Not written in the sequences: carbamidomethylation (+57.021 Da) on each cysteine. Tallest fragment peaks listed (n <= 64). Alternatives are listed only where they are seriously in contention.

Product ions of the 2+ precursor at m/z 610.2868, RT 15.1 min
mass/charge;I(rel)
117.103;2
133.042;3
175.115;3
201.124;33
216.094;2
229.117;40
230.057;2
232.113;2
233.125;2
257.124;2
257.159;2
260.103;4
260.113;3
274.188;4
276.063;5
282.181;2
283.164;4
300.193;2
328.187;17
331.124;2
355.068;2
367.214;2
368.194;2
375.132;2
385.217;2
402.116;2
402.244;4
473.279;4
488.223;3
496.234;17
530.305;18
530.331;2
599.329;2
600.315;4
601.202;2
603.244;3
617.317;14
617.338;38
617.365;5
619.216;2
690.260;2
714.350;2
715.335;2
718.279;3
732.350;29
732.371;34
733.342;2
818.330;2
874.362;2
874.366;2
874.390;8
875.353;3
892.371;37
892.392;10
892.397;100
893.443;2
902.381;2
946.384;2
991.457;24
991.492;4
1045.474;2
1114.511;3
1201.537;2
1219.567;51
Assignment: DLVCDSGAQVR
P(correct): 0.99
Modified residues: only the fixed ones
Elemental formula: C48H82N16O19S
Error: -5.9 ppm
Matched intensity: 61%
Cleavages seen: 9 of 10
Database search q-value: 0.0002
Precursor neutral mass: 1218.559 Da
Identified fragments:
133.042	imm. C(cam)
175.115	y1
201.124	a2
216.094	internal SGA
229.117	b2
232.113	internal VC-CO
257.124	internal GAQ
257.159	y2-NH3
260.103	internal VC
274.188	y2
276.063	internal CD
300.193	a3
328.187	b3
331.124	internal DSGA
375.132	internal VCD
385.217	y3-NH3
402.244	y3
473.279	y4
488.223	b4
496.234	y9++
530.305	y5
599.329	y6-H2O
600.315	y6-NH3
603.244	b5
617.338	y6
690.260	b6
714.350	y7-H2O
715.335	y7-NH3
732.371	y7
818.330	b8
874.390	y8-H2O
875.353	y8-NH3
892.392	y8
946.384	b9
991.457	y9
1045.474	b10
1219.567	prec

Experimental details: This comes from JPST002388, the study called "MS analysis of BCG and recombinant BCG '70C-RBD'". Conditions of this sample: organism: Mycobacterium bovis BCG; medium: Sauton medium; extract: SDS-PAGE gel band, in-gel trypsin digest. The digestion used trypsin. The mass spectrometer used for acquisition was TripleTOF 5600.